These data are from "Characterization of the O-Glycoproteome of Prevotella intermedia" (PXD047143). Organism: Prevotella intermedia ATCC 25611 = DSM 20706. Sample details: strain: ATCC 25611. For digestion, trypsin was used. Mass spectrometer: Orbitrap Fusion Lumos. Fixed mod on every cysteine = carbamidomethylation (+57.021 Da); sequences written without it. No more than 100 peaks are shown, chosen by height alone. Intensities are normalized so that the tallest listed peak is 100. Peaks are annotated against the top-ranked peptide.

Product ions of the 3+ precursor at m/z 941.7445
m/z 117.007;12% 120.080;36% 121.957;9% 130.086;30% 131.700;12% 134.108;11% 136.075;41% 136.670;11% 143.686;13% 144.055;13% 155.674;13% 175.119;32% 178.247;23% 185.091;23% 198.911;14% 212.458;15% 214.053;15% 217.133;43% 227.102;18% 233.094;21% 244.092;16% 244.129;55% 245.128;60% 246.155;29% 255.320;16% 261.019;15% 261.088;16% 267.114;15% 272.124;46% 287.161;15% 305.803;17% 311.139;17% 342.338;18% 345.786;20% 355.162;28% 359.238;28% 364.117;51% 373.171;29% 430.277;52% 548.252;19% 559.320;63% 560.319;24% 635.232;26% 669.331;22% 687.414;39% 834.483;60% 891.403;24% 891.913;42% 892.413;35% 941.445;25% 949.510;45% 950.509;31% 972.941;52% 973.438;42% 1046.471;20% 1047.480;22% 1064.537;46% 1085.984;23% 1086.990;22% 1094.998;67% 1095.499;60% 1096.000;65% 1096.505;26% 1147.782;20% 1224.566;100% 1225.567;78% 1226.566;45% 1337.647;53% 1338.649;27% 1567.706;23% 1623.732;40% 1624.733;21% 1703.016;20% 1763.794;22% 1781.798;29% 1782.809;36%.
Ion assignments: no ion series assigned
Putative IDs: none found
Neutral mass: 2822.212 Da